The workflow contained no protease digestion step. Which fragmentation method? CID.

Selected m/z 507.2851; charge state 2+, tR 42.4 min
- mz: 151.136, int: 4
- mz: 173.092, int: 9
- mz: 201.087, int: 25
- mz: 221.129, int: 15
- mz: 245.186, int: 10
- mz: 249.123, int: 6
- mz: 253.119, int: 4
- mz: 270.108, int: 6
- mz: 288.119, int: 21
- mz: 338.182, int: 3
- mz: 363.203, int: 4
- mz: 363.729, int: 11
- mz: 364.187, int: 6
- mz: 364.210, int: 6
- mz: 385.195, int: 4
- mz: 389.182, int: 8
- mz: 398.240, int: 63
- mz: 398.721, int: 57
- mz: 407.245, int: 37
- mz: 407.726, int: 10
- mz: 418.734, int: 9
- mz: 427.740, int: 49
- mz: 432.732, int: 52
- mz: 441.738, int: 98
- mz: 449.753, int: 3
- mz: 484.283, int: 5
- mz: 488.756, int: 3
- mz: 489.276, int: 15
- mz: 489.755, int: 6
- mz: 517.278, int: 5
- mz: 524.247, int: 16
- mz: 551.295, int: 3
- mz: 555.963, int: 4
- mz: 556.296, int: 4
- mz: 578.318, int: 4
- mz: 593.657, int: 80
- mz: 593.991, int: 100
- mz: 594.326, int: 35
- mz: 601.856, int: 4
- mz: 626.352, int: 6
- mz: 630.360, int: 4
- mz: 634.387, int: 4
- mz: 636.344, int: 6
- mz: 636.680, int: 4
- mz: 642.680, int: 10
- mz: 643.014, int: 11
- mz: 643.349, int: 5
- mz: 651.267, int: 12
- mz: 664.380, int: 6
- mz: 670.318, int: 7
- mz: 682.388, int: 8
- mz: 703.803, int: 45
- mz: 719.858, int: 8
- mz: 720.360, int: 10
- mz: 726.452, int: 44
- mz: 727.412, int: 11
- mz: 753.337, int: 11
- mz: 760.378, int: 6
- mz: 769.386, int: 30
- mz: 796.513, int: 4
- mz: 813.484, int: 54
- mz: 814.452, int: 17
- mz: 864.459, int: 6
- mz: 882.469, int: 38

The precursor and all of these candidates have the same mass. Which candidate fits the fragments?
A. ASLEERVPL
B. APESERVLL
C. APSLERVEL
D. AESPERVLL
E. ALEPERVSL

AESPERVLL (D). For the b and y ions, the match counts are 2 for A, 6 for B, 2 for C, 12 for D and 2 for E.

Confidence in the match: 99%
Interpreted peaks:
  245.186 y2
  726.452 y6
  363.729 y6^2+
  813.484 y7
  407.245 y7^2+
  201.087 b2
  288.119 b3
  670.318 b6
  769.386 b7
  385.195 b7^2+
  882.469 b8
  441.738 b8^2+
  398.240 y7-H2O^2+
  270.108 b3-H2O
  864.459 b8-H2O
  432.732 b8-H2O^2+
  173.092 a2